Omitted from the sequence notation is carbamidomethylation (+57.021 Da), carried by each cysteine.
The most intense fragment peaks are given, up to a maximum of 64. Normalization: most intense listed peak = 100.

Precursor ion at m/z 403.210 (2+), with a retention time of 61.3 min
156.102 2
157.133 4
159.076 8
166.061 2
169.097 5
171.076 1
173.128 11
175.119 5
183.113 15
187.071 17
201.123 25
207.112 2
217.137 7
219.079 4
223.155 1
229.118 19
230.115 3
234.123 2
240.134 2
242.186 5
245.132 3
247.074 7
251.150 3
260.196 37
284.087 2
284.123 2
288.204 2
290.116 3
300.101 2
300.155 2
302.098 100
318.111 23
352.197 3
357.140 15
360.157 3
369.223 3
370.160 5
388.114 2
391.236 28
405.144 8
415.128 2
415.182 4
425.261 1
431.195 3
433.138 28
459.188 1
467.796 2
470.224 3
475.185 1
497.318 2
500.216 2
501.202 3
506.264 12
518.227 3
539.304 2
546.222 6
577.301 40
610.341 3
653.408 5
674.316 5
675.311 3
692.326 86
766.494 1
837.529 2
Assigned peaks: 159.076 = int. DA-CO; 187.071 = int. DA; 201.123 = a2; 217.137 = int. ML-CO; 219.079 = int. DM-CO; 229.118 = b2; 242.186 = y2-H2O; 245.132 = int. ML; 247.074 = int. DM; 260.196 = y2; 300.155 = b3; 302.098 = int. DAD; 318.111 = int. ADM; 360.157 = int. DML; 391.236 = y3; 415.182 = b4; 431.195 = int. ADML; 433.138 = int. DADM; 506.264 = y4; 518.227 = a5; 546.222 = b5; 577.301 = y5; 674.316 = y6-H2O; 692.326 = y6
Rank 1: IDADMLK 99%
Theoretical neutral mass: 804.4051 Da; Explained intensity: 78%; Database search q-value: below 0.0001; Source protein: FeS assembly ATPase SufC (sufC, Q5LRV5); Position in protein: 135-141; Order taken from the database: L6-K7
Another precursor seems to contribute: SIAPAIGVKPPR [z=3] - 175.119 = y1; 369.223 = y3; 497.318 = y4; 653.408 = y6; 766.494 = y7; 837.529 = y8

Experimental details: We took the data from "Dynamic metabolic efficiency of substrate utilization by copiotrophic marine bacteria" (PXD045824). Species in the dataset: Alteromonas macleodii and Ruegeria pomeroyi DSS-3. Recorded for this sample: strain: DSS-3; material: cells; medium: acetate. Proteins were digested with trypsin. The measurements were made on Orbitrap Fusion.